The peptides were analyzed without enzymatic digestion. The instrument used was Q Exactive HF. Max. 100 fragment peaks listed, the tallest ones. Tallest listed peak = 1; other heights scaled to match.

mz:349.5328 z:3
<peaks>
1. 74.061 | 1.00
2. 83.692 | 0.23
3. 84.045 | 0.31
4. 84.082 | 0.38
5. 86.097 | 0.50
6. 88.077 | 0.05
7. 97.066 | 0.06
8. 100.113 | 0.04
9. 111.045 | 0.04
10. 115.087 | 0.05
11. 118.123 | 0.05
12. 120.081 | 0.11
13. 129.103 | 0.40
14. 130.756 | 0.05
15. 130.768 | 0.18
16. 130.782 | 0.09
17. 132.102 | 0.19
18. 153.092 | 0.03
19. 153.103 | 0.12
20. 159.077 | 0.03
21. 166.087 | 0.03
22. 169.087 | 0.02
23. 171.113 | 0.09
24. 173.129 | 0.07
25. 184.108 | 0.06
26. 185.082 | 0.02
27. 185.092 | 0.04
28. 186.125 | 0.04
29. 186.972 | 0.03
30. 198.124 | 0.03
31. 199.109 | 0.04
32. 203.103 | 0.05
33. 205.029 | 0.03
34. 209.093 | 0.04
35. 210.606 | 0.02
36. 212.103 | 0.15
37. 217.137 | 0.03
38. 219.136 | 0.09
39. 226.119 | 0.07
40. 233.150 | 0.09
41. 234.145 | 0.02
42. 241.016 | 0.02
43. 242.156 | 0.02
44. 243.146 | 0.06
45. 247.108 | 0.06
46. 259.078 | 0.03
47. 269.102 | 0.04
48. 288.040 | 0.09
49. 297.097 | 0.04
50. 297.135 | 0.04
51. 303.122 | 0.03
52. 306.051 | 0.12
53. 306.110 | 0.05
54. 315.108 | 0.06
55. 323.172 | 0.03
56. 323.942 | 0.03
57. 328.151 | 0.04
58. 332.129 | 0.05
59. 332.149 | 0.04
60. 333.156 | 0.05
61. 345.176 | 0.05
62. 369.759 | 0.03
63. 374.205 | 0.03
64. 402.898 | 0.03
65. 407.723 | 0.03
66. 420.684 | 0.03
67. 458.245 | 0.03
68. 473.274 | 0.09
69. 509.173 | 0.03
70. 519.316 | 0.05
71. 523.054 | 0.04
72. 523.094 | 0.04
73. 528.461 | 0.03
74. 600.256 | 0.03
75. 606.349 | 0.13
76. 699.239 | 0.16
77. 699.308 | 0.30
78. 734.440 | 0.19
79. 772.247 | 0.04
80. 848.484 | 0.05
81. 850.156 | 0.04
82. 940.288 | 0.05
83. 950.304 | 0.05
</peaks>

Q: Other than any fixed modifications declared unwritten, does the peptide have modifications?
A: None to report.

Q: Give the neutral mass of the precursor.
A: From (m/z − 1.00728) × 3 we get 1045.577 Da.

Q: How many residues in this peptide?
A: Residues: 10.

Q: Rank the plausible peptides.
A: TPNKSGKTTL (99%)

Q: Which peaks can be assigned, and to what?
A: 74.061 (a1), 84.082 (imm K-NH3), 86.097 (imm L/I), 132.102 (y1), 171.113 (a2), 199.109 (b2), 233.150 (y2), 374.205 (SGKT internal), 407.723 (b8++), 458.245 (b9++), 473.274 (y9++), 519.316 (y5), 606.349 (y6), 734.440 (y7), 848.484 (y8)

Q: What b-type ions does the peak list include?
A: b2, b8 and b9.

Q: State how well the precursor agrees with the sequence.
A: Theoretical m/z = 349.5329, thus error = -0.2 ppm.